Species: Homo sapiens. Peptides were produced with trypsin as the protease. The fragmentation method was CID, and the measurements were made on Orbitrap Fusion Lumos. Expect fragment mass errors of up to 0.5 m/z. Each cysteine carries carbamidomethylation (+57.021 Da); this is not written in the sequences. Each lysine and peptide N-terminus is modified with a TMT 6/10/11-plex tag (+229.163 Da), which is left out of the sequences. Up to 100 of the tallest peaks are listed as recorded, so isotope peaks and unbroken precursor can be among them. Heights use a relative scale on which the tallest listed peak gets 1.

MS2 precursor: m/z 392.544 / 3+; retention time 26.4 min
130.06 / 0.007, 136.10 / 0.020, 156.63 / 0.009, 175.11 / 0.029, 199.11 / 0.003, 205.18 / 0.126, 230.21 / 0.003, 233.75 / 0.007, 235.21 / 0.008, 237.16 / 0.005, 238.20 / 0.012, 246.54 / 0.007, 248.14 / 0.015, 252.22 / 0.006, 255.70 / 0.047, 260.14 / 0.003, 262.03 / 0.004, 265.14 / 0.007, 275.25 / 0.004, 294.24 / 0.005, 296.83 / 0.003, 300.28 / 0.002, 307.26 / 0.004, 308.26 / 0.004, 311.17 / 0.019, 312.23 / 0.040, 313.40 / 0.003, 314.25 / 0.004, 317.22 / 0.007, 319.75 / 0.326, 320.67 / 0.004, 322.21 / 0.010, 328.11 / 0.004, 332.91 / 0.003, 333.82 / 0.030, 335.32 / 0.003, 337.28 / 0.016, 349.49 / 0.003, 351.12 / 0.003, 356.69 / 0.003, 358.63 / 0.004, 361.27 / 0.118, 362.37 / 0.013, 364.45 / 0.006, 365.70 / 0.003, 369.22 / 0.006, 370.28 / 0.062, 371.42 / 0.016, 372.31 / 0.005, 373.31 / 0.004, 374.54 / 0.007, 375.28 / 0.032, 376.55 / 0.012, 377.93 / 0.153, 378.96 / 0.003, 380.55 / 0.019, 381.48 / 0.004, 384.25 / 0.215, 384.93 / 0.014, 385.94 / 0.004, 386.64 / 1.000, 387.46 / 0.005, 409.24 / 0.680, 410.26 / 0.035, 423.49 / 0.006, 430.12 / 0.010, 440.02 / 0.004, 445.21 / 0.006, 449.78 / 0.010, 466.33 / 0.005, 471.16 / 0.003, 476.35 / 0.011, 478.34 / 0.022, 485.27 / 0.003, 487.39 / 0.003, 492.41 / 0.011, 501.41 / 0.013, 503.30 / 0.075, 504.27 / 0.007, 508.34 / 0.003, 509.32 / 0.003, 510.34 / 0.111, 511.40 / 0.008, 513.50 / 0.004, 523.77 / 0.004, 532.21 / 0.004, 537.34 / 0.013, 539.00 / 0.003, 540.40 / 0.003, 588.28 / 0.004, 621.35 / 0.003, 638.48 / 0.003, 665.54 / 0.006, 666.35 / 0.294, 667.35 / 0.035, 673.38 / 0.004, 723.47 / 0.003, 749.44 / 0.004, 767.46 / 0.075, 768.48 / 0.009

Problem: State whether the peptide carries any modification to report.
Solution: Modifications to report: none.

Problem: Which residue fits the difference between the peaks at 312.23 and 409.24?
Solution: The two peaks differ by 97.01; this matches proline (P), residue mass 97.05.

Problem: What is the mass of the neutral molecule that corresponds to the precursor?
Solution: With 1.00728 as the proton mass, (m/z − 1.00728) × 3 = 1174.610 Da.

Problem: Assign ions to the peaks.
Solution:
175.11: y1
312.23: y2
409.24: y3
205.18: y3++
510.34: y4
255.70: y4++
503.30: b2
666.35: b3
333.82: b3++
767.46: b4
384.25: b4++
375.28: b4-H2O++
386.64: precursor-H2O+++
136.10: Y immonium
410.26: y3 isotope
504.27: b2 isotope
511.40: y4 isotope
667.35: b3 isotope
768.48: b4 isotope

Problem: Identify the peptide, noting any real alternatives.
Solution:
- SWYTPHR (confidence 99%)

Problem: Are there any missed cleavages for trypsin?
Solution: It has none.

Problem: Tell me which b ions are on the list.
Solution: b2, b3 and b4.